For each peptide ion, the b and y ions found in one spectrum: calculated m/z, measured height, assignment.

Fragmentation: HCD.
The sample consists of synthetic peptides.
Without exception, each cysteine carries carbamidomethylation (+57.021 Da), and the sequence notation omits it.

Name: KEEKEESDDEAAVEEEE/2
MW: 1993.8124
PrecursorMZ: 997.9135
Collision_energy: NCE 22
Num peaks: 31
148.060 8 y1
258.145 2 b2
277.103 13 y2
387.187 4 b3
406.146 14 y3
515.282 5 b4
535.188 37 y4
634.257 19 y5
644.325 5 b5
645.770 3 b11²⁺
681.289 16 b12²⁺
705.294 13 y6
730.823 23 b13²⁺
773.368 10 b6
776.331 8 y7
795.344 40 b14²⁺
859.866 69 b15²⁺
905.373 9 y8
924.387 100 b16²⁺
933.866 4 y16²⁺
975.427 18 b8
1020.400 6 y9
1090.453 15 b9
1219.496 11 b10
1222.459 5 y11
1290.533 15 b11
1361.570 18 b12
1460.639 33 b13
1589.681 10 b14
1718.724 4 b15
1737.682 2 y15

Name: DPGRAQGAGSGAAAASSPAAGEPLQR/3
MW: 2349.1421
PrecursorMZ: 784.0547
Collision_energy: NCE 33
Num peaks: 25
175.119 9 y1
213.087 5 b2
469.756 24 y9²⁺
477.723 10 b11²⁺
513.242 29 b12²⁺
513.314 25 y4
548.760 33 b13²⁺
584.279 23 b14²⁺
619.797 6 b15²⁺
625.305 5 b6
642.357 5 y5
699.378 28 y6
753.364 4 b8
770.416 25 y7
841.453 19 y8
938.505 100 y9
954.439 7 b11
1025.537 28 y10
1096.513 4 b13
1112.569 27 y11
1167.550 5 b14
1183.607 10 y12
1254.644 7 y13
1325.619 4 b16
1412.651 4 b17

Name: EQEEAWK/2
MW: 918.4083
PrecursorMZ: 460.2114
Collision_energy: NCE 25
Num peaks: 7
147.113 100 y1
258.108 7 b2
333.192 55 y2
395.690 18 y6²⁺
404.229 57 y3
533.272 48 y4
662.314 81 y5

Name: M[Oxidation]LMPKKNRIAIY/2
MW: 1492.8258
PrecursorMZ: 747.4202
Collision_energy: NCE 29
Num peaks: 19
182.081 4 y1
261.127 46 b2
295.165 4 y2
392.167 42 b3
503.314 6 y8²⁺
508.281 4 b8²⁺
551.840 48 y9²⁺
564.823 2 b9²⁺
600.341 17 b10²⁺
617.360 27 y10²⁺
635.388 3 y5
656.883 22 b11²⁺
673.902 3 y11²⁺
749.430 10 y6
877.525 15 y7
1005.620 7 y8
1102.673 100 y9
1199.675 2 b10
1233.714 14 y10